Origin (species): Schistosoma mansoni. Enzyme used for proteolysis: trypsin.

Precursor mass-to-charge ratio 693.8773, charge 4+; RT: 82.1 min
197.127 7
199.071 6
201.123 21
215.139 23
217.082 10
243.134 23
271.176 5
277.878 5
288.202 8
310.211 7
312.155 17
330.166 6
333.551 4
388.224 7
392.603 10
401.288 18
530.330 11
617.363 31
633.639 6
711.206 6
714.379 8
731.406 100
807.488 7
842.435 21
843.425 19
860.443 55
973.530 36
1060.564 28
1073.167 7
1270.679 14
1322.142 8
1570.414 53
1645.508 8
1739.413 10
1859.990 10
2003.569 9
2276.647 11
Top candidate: LTLEIKDLQSEIESLSLENSELIR
Confidence: highly likely, 90%
Molecular formula: C120H206N30O44 | Calculated mass: 2771.4804 Da | Precursor error: -0.1 ppm | Backbone bonds with an ion: 10 of 23
Assignments:
197.127 7 b(2)-H2O
199.071 6 internal-SE-H2O
201.123 21 internal-SL
215.139 23 b(2)
217.082 10 internal-SE
243.134 23 internal-LE
271.176 5 y(2)-NH3
277.878 5 unknown
288.202 8 y(2)
310.211 7 b(3)-H2O
312.155 17 internal-SEI-H2O
330.166 6 internal-SEI
333.551 4 unknown
388.224 7 unknown
392.603 10 unknown
401.288 18 y(3)
530.330 11 y(4)
617.363 31 y(5)
633.639 6 unknown
711.206 6 unknown
714.379 8 y(6)-NH3
731.406 100 y(6)
807.488 7 unknown
842.435 21 y(7)-H2O
843.425 19 y(7)-NH3
860.443 55 y(7)
973.530 36 y(8)
1060.564 28 y(9)
1073.167 7 unknown
1270.679 14 b(11)
1322.142 8 unknown
1570.414 53 unknown
1645.508 8 unknown
1739.413 10 unknown
1859.990 10 unknown
2003.569 9 unknown
2276.647 11 unknown